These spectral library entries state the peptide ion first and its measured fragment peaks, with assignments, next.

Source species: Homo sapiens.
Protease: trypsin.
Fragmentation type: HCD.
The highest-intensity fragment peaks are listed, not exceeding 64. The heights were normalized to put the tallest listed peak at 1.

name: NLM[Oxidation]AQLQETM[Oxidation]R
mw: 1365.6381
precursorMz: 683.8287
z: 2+
Mz: [120.08, 129.10, 130.09, 136.08, 143.12, 147.11, 157.11, 173.09, 175.12, 183.11, 183.15, 186.12, 187.07, 187.11, 200.14, 201.12, 215.10, 217.08, 219.08, 228.13, 240.13, 244.17, 249.16, 277.15, 300.12, 311.17, 375.17, 417.21, 423.20, 456.26, 526.28, 538.26, 544.32, 552.25, 571.33, 572.32, 575.81, 580.34, 633.31, 643.36, 645.33, 657.40, 667.30, 675.88, 680.30, 681.86, 701.36, 725.43, 729.39, 793.39, 829.41, 846.42, 849.36, 857.45, 866.42, 921.45, 928.49, 942.45, 992.48, 1015.52, 1051.54, 1075.52, 1086.55, 1139.52]
int: [0.17, 0.33, 0.10, 0.26, 0.06, 0.22, 0.07, 0.06, 0.31, 0.07, 0.07, 0.05, 0.08, 0.06, 0.26, 0.08, 0.07, 0.05, 0.06, 0.14, 0.11, 0.09, 0.31, 0.15, 0.10, 0.09, 0.14, 0.05, 0.06, 0.05, 0.07, 0.06, 0.05, 0.08, 0.08, 0.15, 0.18, 0.05, 0.07, 0.14, 0.07, 1.00, 0.06, 0.10, 0.13, 0.09, 0.13, 0.10, 0.09, 0.13, 0.14, 0.06, 0.11, 0.06, 0.07, 0.11, 0.19, 0.11, 0.17, 0.08, 0.07, 0.09, 0.14, 0.07]
label: [null, null, null, null, null, null, "y(1)-H2O+", null, "y(1)+", null, null, null, null, null, "a(2)+", null, null, null, null, "b(2)+", null, null, null, null, null, "b(3)-CH4SO+", "b(3)+", null, "y(3)+", null, null, null, null, "y(4)+", null, null, null, null, null, null, null, null, null, null, "y(5)+", null, null, null, "y(6)-CH4SO+", "y(6)+", null, null, null, "y(7)-CH4SO+", null, "y(7)+", "y(8)-CH4SO+", null, "y(8)+", null, null, "y(9)-CH4SO+", null, "y(9)+"]
ID confidence: almost certain

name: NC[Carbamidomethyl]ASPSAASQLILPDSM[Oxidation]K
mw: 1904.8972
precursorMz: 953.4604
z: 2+
Mz: [129.10, 132.08, 136.08, 147.11, 159.09, 173.13, 175.12, 201.12, 226.12, 235.11, 243.13, 255.11, 258.15, 272.12, 275.08, 300.16, 327.17, 341.22, 345.18, 346.12, 381.18, 426.24, 433.15, 444.25, 529.25, 533.31, 593.26, 625.33, 642.34, 648.30, 706.34, 719.34, 737.38, 737.92, 819.43, 854.49, 876.44, 879.51, 881.51, 882.40, 915.42, 920.46, 922.47, 933.48, 977.49, 1048.52, 1106.54, 1132.57, 1142.06, 1147.60, 1162.59, 1197.58, 1206.09, 1218.64, 1255.63, 1263.62, 1266.59, 1327.65, 1376.70, 1409.77, 1447.75, 1473.76, 1492.68, 1560.79]
int: [0.28, 0.21, 0.16, 0.21, 0.16, 0.32, 0.15, 0.25, 0.10, 0.11, 0.12, 0.11, 0.10, 0.14, 0.76, 0.20, 0.25, 0.10, 0.12, 0.48, 0.10, 0.15, 0.34, 0.09, 0.33, 0.10, 0.90, 0.10, 0.16, 0.19, 0.44, 0.14, 0.12, 0.16, 0.12, 0.14, 0.12, 0.14, 0.11, 0.20, 0.23, 0.16, 0.16, 0.10, 0.13, 0.10, 1.00, 0.11, 0.42, 0.11, 0.15, 0.12, 0.42, 0.11, 0.12, 0.28, 0.11, 0.13, 0.15, 0.18, 0.11, 0.40, 0.12, 0.10]
label: ["y(1)-H2O+", null, null, "y(1)+", null, null, null, null, null, null, null, null, null, null, "b(2)+", null, "internal PSAA", null, null, "b(3)+", "y(3)+", null, "b(4)+", null, null, null, "y(5)+", null, "y(6)-CH4SO+", null, "y(6)+", null, "y(14)++", null, "y(7)+", null, null, null, null, null, null, null, null, null, null, null, null, null, null, "y(10)+", null, null, null, "y(11)+", null, null, null, null, "y(13)+", "y(14)-CH4SO+", null, "y(14)+", null, "y(15)+"]
ID confidence: almost certain